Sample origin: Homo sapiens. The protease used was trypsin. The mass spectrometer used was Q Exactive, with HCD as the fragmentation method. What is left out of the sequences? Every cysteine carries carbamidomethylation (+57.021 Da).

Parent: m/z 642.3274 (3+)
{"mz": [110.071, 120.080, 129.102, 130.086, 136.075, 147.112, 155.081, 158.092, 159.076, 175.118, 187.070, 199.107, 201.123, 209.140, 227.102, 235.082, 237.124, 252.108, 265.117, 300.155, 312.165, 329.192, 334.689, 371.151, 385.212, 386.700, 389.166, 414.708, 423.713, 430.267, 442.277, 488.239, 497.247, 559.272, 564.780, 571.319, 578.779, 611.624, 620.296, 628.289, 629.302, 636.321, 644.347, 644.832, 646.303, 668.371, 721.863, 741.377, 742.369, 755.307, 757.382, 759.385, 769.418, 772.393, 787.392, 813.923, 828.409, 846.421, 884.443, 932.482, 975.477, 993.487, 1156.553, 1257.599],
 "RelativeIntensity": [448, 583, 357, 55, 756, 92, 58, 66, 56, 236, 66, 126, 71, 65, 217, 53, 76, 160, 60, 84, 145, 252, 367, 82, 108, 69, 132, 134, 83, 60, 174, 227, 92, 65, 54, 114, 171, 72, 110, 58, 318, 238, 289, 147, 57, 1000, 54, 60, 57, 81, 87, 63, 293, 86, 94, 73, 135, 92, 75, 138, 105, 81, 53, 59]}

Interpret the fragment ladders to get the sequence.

Charge 3+ and m/z 642.3274 put the neutral mass of the precursor at 1923.960 Da.

For the y series, read from the C-terminus and start from water plus a proton (19.018):
y1 175.118: +156.100 = R
y3 329.192: +154.074 = maybe G + P; order not shown
y4 442.277: +113.085 = L/I
y5 571.319: +129.042 = E
y6 668.371: +97.052 = P
y7 769.418: +101.047 = T
y8 932.482: +163.064 = Y
Step from the final y ion to the whole peptide (MH+): 992.49 = a gap, left open

The b ions, taken from the N-terminus, build up from a proton (1.007):
b2 252.108: +251.101 = maybe H + N; order not shown
b3 389.166: +137.058 = H
b4 488.239: +99.073 = V
b5 559.272: +71.033 = A
b6 646.303: +87.031 = S
b7 759.385: +113.082 = L/I
b8 846.421: +87.036 = S
b9 993.487: +147.066 = F
b10 1156.553: +163.066 = Y
b11 1257.599: +101.046 = T

The steps fix [251.101 Da]HVASLSFYTPEL[154.074 Da]R, where a mass stands for residues that they leave open. I and L are not distinguished.

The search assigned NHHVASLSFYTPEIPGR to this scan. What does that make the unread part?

NH weighs 251.102, for the gap of 251.101.
PG weighs 154.074, for the gap of 154.074.
Its calculated mass is 1923.959 Da, and the precursor gives 1923.960.

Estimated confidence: 90%
Marked peaks: y1 at 175.118, y3 at 329.192, y4 at 442.277, y5 at 571.319, y6 at 668.371, y6++ at 334.689, y7 at 769.418, y7++ at 385.212, y8 at 932.482, b2 at 252.108, b3 at 389.166, b4 at 488.239, b5 at 559.272, b6 at 646.303, b7 at 759.385, b8 at 846.421, b8++ at 423.713, b9 at 993.487, b9++ at 497.247, b10 at 1156.553, b10++ at 578.779, b11 at 1257.599, b11++ at 629.302, y1-NH3 at 158.092, y3-NH3 at 312.165, b2-NH3 at 235.082, b6-H2O at 628.289, b7-H2O at 741.377, b8-H2O at 828.409, b8-H2O++ at 414.708, b9-H2O at 975.477, b11-H2O++ at 620.296, p-H2O+++ at 636.321, internal PG at 155.081, internal AS at 159.076, internal TP at 199.107, internal SL at 201.123, internal PE at 227.102, internal YT-CO at 237.124, internal YT at 265.117, Imm-H at 110.071, Imm-F at 120.080, Imm-Y at 136.075